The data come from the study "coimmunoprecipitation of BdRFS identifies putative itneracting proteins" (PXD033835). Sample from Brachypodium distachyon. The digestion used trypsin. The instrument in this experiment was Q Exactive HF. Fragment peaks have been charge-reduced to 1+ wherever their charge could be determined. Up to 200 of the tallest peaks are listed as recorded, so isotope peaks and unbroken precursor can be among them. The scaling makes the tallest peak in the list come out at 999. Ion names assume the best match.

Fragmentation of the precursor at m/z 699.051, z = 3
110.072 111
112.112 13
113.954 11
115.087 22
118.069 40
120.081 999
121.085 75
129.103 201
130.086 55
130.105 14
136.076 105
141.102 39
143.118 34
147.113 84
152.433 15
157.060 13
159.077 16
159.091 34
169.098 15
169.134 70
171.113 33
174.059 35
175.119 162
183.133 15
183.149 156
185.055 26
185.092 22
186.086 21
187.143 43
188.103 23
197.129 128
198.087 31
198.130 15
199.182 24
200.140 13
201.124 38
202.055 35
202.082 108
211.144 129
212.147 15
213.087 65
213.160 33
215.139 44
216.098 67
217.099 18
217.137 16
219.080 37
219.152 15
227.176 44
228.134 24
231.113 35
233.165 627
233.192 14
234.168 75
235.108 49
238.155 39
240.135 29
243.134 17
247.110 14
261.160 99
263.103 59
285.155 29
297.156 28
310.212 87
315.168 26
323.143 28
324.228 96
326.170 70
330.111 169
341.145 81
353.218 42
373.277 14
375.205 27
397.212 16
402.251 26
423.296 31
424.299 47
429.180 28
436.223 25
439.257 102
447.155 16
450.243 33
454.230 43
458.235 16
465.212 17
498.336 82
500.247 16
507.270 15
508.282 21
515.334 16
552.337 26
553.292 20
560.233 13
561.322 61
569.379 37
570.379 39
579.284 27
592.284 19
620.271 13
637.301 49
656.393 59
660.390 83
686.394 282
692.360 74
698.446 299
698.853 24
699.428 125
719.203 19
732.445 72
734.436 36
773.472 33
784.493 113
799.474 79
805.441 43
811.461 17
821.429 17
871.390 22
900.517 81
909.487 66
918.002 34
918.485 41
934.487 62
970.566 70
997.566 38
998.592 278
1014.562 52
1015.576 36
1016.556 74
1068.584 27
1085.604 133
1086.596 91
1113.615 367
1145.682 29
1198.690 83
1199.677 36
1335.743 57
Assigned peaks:
Imm-H: 110.072
Imm-F: 120.081
Imm-F isotope: 121.085
y1: 175.119
a2: 233.165
a2 isotope: 234.168
b2: 261.160
int. VNA: 285.155
int. NTV-H2O: 297.156
int. NTV: 315.168
int. NAH: 323.143
b3: 375.205
y3: 402.251
b4-H2O: 458.235
y4: 515.334
y6: 686.394
y7: 799.474
y8: 900.517
y17-NH3++: 909.487
y17++: 918.002
y9: 1014.562
y10-NH3: 1068.584
y10: 1085.604
y11: 1198.690
y12: 1335.743
Suggested sequence: FINTVNAHLANTIGNLLNR, 0.99
PTMs: none; Chemical formula: C92H151N29O27; Intensity explained: 36%; Source protein: methionine--tRNA ligase (LOC100843706, I1H8B2); Protein positions: 400-418; Organism: Brachypodium distachyon; Neutral mass: 2094.131 Da